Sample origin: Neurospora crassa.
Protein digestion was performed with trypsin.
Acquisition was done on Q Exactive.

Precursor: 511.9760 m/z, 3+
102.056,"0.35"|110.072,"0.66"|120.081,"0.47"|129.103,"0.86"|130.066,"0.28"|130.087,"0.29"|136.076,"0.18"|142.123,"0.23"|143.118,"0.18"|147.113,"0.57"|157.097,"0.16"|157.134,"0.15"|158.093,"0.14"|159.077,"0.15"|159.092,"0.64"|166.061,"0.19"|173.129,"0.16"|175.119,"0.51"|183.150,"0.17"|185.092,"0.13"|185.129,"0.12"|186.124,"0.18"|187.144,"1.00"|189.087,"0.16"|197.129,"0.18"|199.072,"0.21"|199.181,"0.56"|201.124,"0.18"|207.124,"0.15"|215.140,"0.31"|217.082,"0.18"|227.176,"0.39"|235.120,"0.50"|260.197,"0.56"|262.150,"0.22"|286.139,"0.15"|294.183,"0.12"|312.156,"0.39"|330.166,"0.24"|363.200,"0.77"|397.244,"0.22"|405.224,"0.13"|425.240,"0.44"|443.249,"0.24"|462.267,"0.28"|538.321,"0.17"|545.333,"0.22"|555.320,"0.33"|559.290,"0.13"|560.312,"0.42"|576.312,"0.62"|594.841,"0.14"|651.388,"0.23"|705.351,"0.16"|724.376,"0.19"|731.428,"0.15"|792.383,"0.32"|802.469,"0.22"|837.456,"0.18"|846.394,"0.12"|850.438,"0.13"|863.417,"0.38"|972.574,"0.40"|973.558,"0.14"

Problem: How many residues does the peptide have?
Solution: 15 residues long.

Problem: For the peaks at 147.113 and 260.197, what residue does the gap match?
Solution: Observed 113.084, residue mass 113.084, matched to leucine or isoleucine (L/I).

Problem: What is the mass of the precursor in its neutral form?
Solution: It comes to 1532.906 Da, via (m/z − 1.00728) × 3.

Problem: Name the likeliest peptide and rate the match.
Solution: ITLPHGIASVGLDLK
Estimated probability: 90%

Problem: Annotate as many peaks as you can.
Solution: 187.144 a2; 129.103 y1-H2O; 110.072 imm(H); 147.113 y1; 260.197 y2; 972.574 y10; 555.320 y11++; 215.140 b2; 130.087 y1-NH3; 651.388 y13-H2O++; 545.333 y5; 802.469 y8; 197.129 b2-H2O; 286.139 GLD internal; 731.428 y7; 594.841 y12-H2O++; 405.224 LPHG internal

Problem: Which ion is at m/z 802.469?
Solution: Assignment for m/z 802.469: y8, i.e. the last 8 residues (ASVGLDLK), charge 1+.

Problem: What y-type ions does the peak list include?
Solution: y1, y2, y5, y7, y8, y10 and y11.

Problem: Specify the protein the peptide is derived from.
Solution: Serine-threonine kinase receptor-associated protein (NCU00879, V5IQ04), residues 259 to 273.

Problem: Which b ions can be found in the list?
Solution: b2.